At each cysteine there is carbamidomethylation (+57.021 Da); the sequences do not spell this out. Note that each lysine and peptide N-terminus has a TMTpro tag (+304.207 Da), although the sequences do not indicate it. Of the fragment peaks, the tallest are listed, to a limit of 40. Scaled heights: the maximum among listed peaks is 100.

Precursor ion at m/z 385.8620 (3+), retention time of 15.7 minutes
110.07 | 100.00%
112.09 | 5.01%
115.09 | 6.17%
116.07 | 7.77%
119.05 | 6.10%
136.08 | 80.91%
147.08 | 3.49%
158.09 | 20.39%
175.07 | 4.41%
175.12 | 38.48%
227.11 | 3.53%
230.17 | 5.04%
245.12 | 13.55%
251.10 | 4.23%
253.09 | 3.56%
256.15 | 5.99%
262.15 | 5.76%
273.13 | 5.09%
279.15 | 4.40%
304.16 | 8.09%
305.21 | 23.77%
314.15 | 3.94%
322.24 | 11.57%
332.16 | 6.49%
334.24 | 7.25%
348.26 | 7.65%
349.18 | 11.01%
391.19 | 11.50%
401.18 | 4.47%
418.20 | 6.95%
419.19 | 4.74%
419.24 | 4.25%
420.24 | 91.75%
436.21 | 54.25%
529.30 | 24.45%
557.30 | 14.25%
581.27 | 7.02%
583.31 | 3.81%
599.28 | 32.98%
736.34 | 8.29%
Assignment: DHYSSSR [99%]
PTMs: only the fixed ones
Formula: C42[13C]7H75N13[15N]2O17
Theoretical neutral mass: 1154.5641 Da
Bond coverage: 6 of 6
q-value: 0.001
Order not shown by the fragments: none
What each peak is: 110.07 H immonium, 420.24 b1, 136.08 Y immonium, 436.21 y4, 175.12 y1, 599.28 y5, 529.30 a2, 305.21 tag ion, 158.09 y1-NH3, 557.30 b2, 245.12 y2-NH3, 349.18 y3, 736.34 y6, 581.27 y5-H2O, 418.20 y4-H2O, 332.16 y3-NH3, 262.15 y2, 112.09 R-NH3 immonium, 419.19 y4-NH3, 175.07 int SS, 279.15 b2++, 251.10 int YS, 147.08 int SS-CO

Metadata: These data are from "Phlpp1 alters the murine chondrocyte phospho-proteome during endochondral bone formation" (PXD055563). Sample organism: Mus musculus. Sample conditions: material: chondrocytes; extract: total protein (unenriched); fraction: 02. The peptides result from digestion with trypsin. Spectrometer: Orbitrap Fusion Lumos.